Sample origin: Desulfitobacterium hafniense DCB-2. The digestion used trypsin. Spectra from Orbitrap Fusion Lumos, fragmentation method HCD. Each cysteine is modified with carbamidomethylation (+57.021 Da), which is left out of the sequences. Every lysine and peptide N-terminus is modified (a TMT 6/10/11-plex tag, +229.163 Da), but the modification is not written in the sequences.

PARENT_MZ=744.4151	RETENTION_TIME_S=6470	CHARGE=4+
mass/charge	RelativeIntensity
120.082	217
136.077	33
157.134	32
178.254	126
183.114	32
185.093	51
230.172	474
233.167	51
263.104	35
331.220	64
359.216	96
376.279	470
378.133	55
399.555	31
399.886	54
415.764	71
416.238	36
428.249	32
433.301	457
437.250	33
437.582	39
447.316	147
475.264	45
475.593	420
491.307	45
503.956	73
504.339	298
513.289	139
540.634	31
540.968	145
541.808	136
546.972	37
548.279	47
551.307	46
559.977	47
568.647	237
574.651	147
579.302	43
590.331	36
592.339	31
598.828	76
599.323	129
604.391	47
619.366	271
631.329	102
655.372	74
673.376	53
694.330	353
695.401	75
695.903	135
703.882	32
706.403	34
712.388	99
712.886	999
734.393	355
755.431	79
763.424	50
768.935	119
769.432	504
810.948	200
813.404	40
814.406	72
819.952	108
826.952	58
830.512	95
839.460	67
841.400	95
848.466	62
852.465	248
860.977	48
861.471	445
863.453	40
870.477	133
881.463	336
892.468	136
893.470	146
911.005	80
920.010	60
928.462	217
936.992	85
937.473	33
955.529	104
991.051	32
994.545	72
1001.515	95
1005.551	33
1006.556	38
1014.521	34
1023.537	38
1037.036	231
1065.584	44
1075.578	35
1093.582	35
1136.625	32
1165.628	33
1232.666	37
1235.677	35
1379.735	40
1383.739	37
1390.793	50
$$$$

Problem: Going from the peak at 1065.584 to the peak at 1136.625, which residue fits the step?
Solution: Gap 71.041: alanine (A), residue mass 71.037.

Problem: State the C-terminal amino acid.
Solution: Lysine [K].

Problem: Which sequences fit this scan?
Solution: QKDHDNLN[Deamidated]ITTVAALFDDAGK
Match probability: 85%
Other candidates: QKDHDN[Deamidated]LNITTVAALFDDAGK (confidence 10%)
The peaks do not settle the modification site.

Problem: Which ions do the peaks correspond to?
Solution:
| m/z | ion |
|---|---|
| 376.28 | y1 |
| 433.30 | y2 |
| 504.34 | y3 |
| 619.37 | y4 |
| 734.39 | y5 |
| 881.46 | y6 |
| 994.55 | y7 |
| 1065.58 | y8 |
| 1136.63 | y9 |
| 830.51 | b3 |
| 415.76 | b3^2+ |
| 541.81 | b5^2+ |
| 598.83 | b6^2+ |
| 399.56 | b6^3+ |
| 655.37 | b7^2+ |
| 437.25 | b7^3+ |
| 712.89 | b8^2+ |
| 475.59 | b8^3+ |
| 769.43 | b9^2+ |
| 513.29 | b9^3+ |
| 819.95 | b10^2+ |
| 546.97 | b10^3+ |
| 870.48 | b11^2+ |
| 920.01 | b12^2+ |
| 955.53 | b13^2+ |
| 991.05 | b14^2+ |
| 863.45 | y6-H2O |
| 703.88 | b8-H2O^2+ |
| 810.95 | b10-H2O^2+ |
| 861.47 | b11-H2O^2+ |
| 911.01 | b12-H2O^2+ |
| 263.10 | int FD |
| 378.13 | int FDD |
| 120.08 | immonium F |
| 230.17 | tag ion |
| 437.58 | b7^3+ 13C |

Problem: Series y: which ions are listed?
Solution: y1, y2, y3, y4, y5, y6, y7, y8 and y9.

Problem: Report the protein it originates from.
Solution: Peptidoglycan-binding LysM (Dhaf_2242, B8FSR2), residues 158 to 178.

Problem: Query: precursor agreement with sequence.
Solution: Referenced to the computed m/z of 744.4077, the error is +10.0 ppm.

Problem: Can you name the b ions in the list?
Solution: b3, b5, b6, b7, b8, b9, b10, b11, b12, b13 and b14.